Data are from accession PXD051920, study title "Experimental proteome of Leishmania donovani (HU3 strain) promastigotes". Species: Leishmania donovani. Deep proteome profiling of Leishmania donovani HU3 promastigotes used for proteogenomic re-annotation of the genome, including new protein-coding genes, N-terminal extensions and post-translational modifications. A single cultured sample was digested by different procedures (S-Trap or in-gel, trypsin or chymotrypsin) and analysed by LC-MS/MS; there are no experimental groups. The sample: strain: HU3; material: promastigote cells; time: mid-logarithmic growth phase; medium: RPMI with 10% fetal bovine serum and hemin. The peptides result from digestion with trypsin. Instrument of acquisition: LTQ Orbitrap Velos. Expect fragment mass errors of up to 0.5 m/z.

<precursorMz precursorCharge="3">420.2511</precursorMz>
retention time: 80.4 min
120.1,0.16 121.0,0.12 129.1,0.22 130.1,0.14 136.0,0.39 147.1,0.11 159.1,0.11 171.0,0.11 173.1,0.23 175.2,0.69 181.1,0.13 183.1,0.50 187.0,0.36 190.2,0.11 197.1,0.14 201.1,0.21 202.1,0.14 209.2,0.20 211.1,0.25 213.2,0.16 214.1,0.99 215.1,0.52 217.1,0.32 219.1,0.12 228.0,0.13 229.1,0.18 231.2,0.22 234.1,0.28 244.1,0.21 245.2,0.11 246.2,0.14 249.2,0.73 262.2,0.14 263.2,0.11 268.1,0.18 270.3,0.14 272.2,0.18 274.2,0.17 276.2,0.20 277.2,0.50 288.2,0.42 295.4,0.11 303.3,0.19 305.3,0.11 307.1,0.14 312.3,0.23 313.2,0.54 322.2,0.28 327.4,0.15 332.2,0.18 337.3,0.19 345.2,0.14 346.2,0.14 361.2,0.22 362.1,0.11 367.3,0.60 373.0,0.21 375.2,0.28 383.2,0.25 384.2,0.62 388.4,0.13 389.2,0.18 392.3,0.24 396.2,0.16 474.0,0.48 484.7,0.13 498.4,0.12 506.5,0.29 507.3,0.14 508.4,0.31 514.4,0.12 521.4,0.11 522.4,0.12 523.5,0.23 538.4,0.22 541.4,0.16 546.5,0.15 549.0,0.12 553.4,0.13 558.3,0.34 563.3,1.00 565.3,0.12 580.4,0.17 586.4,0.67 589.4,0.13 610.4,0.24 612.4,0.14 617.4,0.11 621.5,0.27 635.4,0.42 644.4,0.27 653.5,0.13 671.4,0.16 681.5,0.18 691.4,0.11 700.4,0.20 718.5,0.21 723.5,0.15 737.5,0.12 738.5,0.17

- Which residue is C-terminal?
  Arginine [R].

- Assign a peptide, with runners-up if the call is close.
  VNVVLVPHPER
Reliability: 0.99

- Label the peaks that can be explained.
  b2 (214.1), y1 (175.2), b3 (313.2), y8++ (474.0), y5 (635.4), y9++ (523.5), b7++ (361.2), y4 (538.4), y10++ (580.4)